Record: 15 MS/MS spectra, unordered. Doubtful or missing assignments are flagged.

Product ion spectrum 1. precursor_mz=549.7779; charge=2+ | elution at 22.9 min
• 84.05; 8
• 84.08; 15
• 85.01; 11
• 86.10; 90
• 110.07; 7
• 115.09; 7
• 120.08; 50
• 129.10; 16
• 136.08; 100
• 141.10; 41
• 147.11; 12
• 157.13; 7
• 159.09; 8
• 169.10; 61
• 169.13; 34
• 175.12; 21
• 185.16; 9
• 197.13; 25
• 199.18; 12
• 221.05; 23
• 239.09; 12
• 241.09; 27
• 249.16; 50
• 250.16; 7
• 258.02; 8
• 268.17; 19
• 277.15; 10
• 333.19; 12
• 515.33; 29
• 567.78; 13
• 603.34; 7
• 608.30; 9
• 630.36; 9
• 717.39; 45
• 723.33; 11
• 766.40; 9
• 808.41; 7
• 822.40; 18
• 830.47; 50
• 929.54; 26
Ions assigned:
y1 +K	147.11
y2 +W	333.19
y5 +SST	608.30
y6 +D	723.33
y7 +V	822.40
b2 +YL	277.15
y1-H2O	129.10
a2	249.16
imm K-NH3	84.08
imm L/I	86.10
imm Y	136.08
imm W	159.09
Ranked matches:
  YLVDSSTWK | 0.99
Elemental formula: C51H75N11O16

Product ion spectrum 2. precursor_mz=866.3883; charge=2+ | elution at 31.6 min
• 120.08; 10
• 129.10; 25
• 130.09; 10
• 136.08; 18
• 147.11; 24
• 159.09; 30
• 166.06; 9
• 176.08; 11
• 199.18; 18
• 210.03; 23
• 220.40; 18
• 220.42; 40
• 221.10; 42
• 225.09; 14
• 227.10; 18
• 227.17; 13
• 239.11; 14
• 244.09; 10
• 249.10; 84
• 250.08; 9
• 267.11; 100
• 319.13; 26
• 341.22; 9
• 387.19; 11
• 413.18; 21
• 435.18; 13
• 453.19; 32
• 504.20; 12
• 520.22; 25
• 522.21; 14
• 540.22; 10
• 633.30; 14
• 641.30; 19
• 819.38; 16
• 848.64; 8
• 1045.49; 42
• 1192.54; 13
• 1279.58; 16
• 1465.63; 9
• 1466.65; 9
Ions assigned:
y1 +K	147.11
y4 +DEE	520.22
y5 +I	633.30
y6 +W	819.38
y8 +PE	1045.49
y9 +F	1192.54
y10 +S	1279.58
b2 +EH	267.11
b3 +W	453.19
b4 +S	540.22
y1-H2O	129.10
y1-NH3	130.09
y3-H2O	387.19
b2-H2O	249.10
b3-H2O	435.18
b4-H2O	522.21
a2	239.11
internal-PE	227.10
internal-PEW	413.18
internal-PEWID	641.30
imm F	120.08
imm W	159.09
Ranked matches:
  EHWSFPEWIDEEK | 0.99
Elemental formula: C81H106N18O25

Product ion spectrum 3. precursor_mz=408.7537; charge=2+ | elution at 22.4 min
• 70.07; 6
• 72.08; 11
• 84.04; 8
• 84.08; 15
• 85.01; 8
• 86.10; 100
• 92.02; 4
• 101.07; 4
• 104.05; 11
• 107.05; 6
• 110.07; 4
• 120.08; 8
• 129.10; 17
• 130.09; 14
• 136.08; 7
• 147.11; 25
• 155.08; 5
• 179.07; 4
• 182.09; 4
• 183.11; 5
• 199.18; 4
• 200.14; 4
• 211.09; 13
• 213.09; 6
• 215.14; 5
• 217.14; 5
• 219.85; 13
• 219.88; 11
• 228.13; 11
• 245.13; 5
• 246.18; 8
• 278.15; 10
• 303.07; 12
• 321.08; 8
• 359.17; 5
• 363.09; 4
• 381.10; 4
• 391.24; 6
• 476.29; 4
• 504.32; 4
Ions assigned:
y1 +K	147.11
y2 +V	246.18
y4 +MV	476.29
b2 +LN	228.13
y1-H2O	129.10
y1-NH3	130.09
a2	200.14
internal-IM-CO	217.14
internal-IM	245.13
internal-NIM	359.17
imm V	72.08
imm K-NH3	84.08
imm L/I	86.10
imm M	104.05
Ranked matches:
  LNIMVVK | 0.98
Elemental formula: C37H69N9O9S

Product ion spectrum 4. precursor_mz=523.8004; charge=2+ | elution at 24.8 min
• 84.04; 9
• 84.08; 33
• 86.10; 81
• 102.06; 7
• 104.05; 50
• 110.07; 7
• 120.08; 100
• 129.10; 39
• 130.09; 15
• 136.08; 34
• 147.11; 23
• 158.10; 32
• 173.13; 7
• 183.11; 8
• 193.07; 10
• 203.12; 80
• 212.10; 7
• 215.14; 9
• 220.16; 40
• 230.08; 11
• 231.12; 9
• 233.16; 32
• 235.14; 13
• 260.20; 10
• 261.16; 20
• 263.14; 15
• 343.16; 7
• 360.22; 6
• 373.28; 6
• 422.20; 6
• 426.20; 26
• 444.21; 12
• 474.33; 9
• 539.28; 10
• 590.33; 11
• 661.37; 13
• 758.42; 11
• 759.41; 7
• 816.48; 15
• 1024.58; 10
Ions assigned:
y1 +K	147.11
y2 +L	260.20
y3 +I	373.28
y4 +T	474.33
y7 +DNI	816.48
b2 +MV	231.12
y1-H2O	129.10
y1-NH3	130.09
a2	203.12
internal-DNI	343.16
internal-DNIT	444.21
imm K-NH3	84.08
imm L/I	86.10
imm M	104.05
Ranked matches:
  MVDNITILK | 0.99
Elemental formula: C46H83N11O14S

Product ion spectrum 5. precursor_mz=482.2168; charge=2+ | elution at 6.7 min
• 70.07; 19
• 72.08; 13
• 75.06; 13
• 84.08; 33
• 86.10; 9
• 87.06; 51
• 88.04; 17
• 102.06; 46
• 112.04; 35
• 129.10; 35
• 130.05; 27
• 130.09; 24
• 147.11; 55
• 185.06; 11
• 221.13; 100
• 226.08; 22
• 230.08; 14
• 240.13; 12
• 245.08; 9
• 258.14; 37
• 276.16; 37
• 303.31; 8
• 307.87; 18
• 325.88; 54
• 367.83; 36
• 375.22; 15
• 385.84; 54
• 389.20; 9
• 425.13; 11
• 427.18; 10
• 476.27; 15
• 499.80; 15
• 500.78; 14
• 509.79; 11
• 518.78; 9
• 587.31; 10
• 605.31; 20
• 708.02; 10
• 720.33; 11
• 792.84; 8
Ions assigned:
y1 +K	147.11
y2 +E	276.16
y3 +V	375.22
y4 +T	476.27
y5 +E	605.31
y6 +D	720.33
b1 +(+42.01)-S	130.05
y1-H2O	129.10
y1-NH3	130.09
y2-H2O	258.14
y5-H2O	587.31
b2-H2O	226.08
a1	102.06
imm V	72.08
imm K-NH3	84.08
imm N	87.06
imm D	88.04
Ranked matches:
  (+42.01)-SNDETVEK | 0.99
Elemental formula: C38H62N10O19

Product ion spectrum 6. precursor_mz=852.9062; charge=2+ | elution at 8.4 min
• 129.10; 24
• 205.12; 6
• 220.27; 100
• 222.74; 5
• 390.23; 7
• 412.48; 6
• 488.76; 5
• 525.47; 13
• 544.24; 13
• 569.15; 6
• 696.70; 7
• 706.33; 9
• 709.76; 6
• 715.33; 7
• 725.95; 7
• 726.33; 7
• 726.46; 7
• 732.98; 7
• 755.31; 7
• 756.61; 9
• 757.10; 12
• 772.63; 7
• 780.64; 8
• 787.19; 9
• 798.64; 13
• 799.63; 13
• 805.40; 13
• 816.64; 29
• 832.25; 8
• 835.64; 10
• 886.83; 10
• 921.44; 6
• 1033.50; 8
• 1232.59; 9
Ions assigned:
y3 +KDK	390.23
y6 +SND	706.33
y7 +V	805.40
y9 +LD	1033.50
y11 +AQ	1232.59
b6	544.24
y1-H2O	129.10
Ranked matches:
  GGDDKAQLDVSNDKDK | 0.90
Elemental formula: C68H113N21O30

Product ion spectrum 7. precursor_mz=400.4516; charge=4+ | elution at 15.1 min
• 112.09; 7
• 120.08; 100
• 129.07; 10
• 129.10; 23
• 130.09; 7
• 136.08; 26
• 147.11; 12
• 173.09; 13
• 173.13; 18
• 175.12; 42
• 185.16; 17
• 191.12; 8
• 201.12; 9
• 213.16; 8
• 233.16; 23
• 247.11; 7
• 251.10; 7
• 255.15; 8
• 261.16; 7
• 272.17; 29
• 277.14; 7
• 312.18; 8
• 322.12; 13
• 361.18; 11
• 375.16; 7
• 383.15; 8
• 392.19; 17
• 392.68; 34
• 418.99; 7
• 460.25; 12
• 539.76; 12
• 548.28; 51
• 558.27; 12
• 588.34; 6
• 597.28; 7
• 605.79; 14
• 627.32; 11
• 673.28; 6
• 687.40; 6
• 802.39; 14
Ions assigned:
y1 +R	175.12
y2 +P	272.17
y7	802.39
y9++ +HR	548.28
y10++ +D	605.79
b2 +GA	129.07
y2-NH3	255.15
y9-NH3++	539.76
y10-NH3++	597.28
imm R-NH3	112.09
imm F	120.08
Ranked matches:
  GAFIDHRPSMSQPR | 0.90
Elemental formula: C68H107N23O20S

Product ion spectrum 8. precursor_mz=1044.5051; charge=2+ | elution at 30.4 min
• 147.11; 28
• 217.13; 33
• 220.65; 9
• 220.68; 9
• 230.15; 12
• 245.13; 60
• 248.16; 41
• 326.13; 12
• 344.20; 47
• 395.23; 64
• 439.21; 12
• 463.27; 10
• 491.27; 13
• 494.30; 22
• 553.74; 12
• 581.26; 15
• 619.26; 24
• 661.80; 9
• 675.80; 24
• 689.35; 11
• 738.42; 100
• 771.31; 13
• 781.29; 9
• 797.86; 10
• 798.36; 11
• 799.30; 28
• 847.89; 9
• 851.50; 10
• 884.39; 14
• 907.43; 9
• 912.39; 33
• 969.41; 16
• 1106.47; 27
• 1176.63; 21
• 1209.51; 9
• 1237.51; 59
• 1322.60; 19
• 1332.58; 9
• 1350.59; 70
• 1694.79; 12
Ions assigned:
y1 +K	147.11
y2 +T	248.16
y3 +F	395.23
y4 +V	494.30
y6 +PF	738.42
y7 +I	851.50
y10 +GHM	1176.63
b8	799.30
b9 +L	912.39
b10 +G	969.41
b11 +H	1106.47
b11++	553.74
b12 +M	1237.51
b12++	619.26
b13 +I	1350.59
b13++	675.80
b15++ +PF	797.86
y2-H2O	230.15
b8-H2O	781.29
b13-H2O	1332.58
a8	771.31
a9	884.39
a12	1209.51
a13	1322.60
internal-PF-CO	217.13
internal-PF	245.13
internal-GHM	326.13
internal-PFV	344.20
internal-MHLG	439.21
internal-PFVF	491.27
b15++ isotope	798.36
Ranked matches:
  GPSSDSMHLGHMIPFVFTK | 0.99
Elemental formula: C94H142N24O26S2

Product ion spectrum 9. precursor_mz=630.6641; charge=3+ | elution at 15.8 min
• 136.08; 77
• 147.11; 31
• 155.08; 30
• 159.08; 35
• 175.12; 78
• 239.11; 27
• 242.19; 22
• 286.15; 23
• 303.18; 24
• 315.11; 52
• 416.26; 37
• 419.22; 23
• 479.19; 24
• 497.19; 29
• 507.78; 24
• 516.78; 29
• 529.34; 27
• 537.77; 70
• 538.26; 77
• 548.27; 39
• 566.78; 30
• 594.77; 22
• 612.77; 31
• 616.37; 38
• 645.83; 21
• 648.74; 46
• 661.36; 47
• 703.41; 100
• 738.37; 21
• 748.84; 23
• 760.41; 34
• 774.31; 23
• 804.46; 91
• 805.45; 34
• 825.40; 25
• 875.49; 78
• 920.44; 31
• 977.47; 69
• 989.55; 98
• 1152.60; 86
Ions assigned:
y1 +R	175.12
y2 +Q	303.18
y3 +I	416.26
y4 +I	529.34
y5 +S	616.37
y6 +S	703.41
y7 +T	804.46
y8 +A	875.49
y9 +N	989.55
y10 +Y	1152.60
b2 +LK	242.19
b6	738.37
y2-NH3	286.15
internal-TH	239.11
internal-EETH	497.19
imm Y	136.08
Ranked matches:
  LKEETHYNATSSIIQR | 0.99
Elemental formula: C81H132N24O28

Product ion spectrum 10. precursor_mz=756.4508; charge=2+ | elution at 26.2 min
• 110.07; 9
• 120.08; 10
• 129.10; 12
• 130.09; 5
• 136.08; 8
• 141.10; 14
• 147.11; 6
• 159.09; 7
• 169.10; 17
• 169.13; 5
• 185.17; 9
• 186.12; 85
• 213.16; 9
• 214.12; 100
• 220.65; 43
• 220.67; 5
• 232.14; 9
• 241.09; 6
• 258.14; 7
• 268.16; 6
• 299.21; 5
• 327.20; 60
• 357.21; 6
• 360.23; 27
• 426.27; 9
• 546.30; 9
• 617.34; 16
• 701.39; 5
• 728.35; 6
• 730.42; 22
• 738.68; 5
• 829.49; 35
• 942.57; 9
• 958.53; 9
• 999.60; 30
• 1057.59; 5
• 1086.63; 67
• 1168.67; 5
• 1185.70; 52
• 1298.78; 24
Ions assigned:
y1 +K	147.11
y3 +GR	360.23
y5 +AD	546.30
y6 +A	617.34
y7 +L	730.42
y8 +V	829.49
y9 +I	942.57
y10 +G	999.60
y11 +S	1086.63
y12 +V	1185.70
y13 +I	1298.78
b2 +NV	214.12
b3 +I	327.20
b4 +V	426.27
y1-H2O	129.10
y1-NH3	130.09
y12-NH3	1168.67
a2	186.12
a3	299.21
internal-VI-CO	185.17
internal-VI	213.16
internal-SGI	258.14
internal-IVSG	357.21
Ranked matches:
  NVIVSGIVLAADGRK | 0.99
Elemental formula: C66H118N20O20

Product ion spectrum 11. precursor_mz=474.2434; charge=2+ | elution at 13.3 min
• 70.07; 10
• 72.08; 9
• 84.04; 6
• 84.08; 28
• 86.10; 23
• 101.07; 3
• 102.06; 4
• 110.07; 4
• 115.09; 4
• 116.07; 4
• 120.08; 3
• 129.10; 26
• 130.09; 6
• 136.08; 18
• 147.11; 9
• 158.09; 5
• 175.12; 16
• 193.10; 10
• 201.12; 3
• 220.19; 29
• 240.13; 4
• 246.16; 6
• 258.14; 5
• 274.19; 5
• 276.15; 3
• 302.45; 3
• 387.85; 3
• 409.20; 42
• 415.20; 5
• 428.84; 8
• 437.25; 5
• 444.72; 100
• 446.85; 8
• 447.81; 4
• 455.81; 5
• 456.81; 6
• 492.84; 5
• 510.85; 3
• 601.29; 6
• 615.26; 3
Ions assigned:
y1 +R	175.12
y2 +A	246.16
b2 +KE	258.14
b5 +VDE	601.29
y1-NH3	158.09
b2-H2O	240.13
imm V	72.08
imm E-H2O	84.04
imm K-NH3	84.08
imm E	102.06
Ranked matches:
  KEVDETAR | 0.65
  something unlisted | 0.35

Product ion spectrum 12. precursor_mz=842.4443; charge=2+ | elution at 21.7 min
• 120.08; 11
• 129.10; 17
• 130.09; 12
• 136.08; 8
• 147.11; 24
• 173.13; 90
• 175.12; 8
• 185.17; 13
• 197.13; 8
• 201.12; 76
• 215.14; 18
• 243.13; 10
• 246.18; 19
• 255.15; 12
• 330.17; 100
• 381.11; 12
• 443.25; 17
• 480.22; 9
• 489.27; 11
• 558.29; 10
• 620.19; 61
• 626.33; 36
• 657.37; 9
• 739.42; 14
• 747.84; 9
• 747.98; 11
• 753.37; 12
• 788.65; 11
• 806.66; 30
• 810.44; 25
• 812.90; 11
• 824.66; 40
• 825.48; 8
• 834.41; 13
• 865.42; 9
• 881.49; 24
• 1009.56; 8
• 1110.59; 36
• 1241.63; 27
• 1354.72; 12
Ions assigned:
y1 +K	147.11
y2 +V	246.18
y4 +QD	489.27
y5 +H	626.33
y6 +L	739.42
y7 +A	810.44
y8 +A	881.49
y9 +Q	1009.56
y10 +T	1110.59
y11 +M	1241.63
y12 +I	1354.72
b2 +TV	201.12
b3 +E	330.17
b4 +I	443.25
y1-H2O	129.10
y1-NH3	130.09
a2	173.13
internal-EI-CO	215.14
internal-EI	243.13
internal-HQDV	480.22
Ranked matches:
  TVEIMTQAALHQDVK | 0.99
Elemental formula: C72H122N20O24S

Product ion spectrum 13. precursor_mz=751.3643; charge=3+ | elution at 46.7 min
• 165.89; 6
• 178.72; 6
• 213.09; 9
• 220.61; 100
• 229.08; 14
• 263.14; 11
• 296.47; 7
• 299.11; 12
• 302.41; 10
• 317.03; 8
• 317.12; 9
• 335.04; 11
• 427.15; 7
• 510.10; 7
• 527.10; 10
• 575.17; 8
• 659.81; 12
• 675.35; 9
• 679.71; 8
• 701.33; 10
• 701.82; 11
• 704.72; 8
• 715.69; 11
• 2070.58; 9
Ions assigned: nothing assigned
Ranked matches: no reliable match

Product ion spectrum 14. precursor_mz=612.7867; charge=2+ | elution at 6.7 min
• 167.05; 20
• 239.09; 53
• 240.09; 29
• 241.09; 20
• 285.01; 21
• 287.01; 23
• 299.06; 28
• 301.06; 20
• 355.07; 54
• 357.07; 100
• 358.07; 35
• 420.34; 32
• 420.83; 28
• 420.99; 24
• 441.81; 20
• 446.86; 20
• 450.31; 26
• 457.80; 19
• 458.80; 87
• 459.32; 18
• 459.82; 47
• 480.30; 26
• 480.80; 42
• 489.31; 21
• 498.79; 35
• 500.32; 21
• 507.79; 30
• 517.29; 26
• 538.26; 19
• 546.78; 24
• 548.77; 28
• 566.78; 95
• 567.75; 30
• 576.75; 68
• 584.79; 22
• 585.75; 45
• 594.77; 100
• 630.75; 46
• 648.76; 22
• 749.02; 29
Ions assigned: nothing assigned
Ranked matches: unknown

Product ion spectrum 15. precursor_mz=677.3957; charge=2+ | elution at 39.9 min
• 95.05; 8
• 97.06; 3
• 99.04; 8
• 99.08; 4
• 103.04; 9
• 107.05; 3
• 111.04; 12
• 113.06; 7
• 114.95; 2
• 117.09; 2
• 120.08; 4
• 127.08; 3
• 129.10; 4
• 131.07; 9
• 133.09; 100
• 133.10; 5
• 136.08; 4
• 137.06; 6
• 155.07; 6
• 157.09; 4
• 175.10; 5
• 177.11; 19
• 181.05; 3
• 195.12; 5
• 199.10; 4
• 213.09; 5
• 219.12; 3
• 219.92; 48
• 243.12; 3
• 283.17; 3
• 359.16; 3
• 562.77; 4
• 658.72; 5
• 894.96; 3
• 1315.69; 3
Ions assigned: nothing assigned
Ranked matches: no reliable match

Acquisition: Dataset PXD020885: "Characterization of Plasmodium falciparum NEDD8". Species: Saccharomyces cerevisiae. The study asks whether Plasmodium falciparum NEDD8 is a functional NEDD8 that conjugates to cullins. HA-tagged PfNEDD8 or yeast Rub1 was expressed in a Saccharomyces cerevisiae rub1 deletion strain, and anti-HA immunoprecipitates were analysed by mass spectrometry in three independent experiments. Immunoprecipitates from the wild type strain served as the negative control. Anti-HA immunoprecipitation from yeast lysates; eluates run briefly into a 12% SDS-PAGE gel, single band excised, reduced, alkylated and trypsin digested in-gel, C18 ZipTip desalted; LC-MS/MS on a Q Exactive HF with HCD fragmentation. Recorded for this sample: strain: BY4741; material: anti-HA immunoprecipitate of cell lysate; genotype: wild type; treatment: anti-HA immunoprecipitation; medium: YPD; extract: in-gel tryptic digest. Enzyme: trypsin. Precursors were fragmented using HCD; instrument: Q Exactive HF.